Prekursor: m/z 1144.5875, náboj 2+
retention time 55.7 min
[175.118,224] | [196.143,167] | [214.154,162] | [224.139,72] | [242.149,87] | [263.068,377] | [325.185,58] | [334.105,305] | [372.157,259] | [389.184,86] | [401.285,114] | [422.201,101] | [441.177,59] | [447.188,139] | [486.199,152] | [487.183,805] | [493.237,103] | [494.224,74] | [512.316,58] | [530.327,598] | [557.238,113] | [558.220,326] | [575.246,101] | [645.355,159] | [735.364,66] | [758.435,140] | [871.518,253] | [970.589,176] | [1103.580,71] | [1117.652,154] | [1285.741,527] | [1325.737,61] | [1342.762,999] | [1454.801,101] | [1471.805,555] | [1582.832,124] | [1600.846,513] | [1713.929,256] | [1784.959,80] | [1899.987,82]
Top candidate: QIM[Oxidation]DALEEGPAFVLLDEILR
Confidence: 99%
Modified residues: oxidation on M3
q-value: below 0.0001
Protein match: DNA mismatch repair protein MutS domain protein (Fjoh_2709, A5FGE2)
Location: 486-505
Order not fixed by the main ion series: Q1-I2, P10-A11
Identified fragments: y1 175.118 | a2 214.154 | b2-H2O 224.139 | b2 242.149 | int M[Oxidation]D 263.068 | b3-CH4SO 325.185 | int M[Oxidation]DA 334.105 | b3-NH3 372.157 | b3 389.184 | y3 401.285 | int IM[Oxidation]DA 447.188 | b4-H2O 486.199 | b4-NH3 487.183 | y4-H2O 512.316 | y4 530.327 | b5-H2O 557.238 | b5-NH3 558.220 | b5 575.246 | y5 645.355 | y6 758.435 | y7 871.518 | y8 970.589 | y9 1117.652 | y11 1285.741 | y12-NH3 1325.737 | y12 1342.762 | y13 1471.805 | y14-H2O 1582.832 | y14 1600.846 | y15 1713.929 | y16 1784.959 | y17 1899.987

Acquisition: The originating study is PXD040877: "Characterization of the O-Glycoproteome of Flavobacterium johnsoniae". Sample from Flavobacterium johnsoniae UW101. Conditions of this sample: strain: UW101; material: soluble fraction; extract: SDS-PAGE gel bands, trypsin digest. The digesting enzyme was trypsin. Which instrument? Orbitrap Fusion Lumos.